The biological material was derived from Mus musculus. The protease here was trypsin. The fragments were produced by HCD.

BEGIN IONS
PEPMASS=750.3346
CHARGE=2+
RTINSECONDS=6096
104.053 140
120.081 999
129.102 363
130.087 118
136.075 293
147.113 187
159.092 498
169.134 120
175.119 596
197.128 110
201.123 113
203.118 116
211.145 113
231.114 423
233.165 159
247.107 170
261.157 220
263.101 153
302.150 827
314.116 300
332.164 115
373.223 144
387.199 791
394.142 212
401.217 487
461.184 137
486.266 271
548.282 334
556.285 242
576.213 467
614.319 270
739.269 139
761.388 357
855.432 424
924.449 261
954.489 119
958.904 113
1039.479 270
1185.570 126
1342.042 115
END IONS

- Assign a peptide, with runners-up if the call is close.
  {"[-17.0265]-QAMFDYFQVPDR": "secure, 99%"}

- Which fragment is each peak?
  y_1 +R 175.119
y_3 +PD 387.199
y_4 +V 486.266
y_5 +Q 614.319
y_6 +F 761.388
y_7 +Y 924.449
y_8 +D 1039.479
b_3 +[-17.0265]-QAM 314.116
b_4 +F 461.184
b_5 +D 576.213
b_6 +Y 739.269
int VP-CO 169.134
int VP 197.128
int FD 263.101
int MFD 394.142
imm. M 104.053
imm. F 120.081
imm. Y 136.075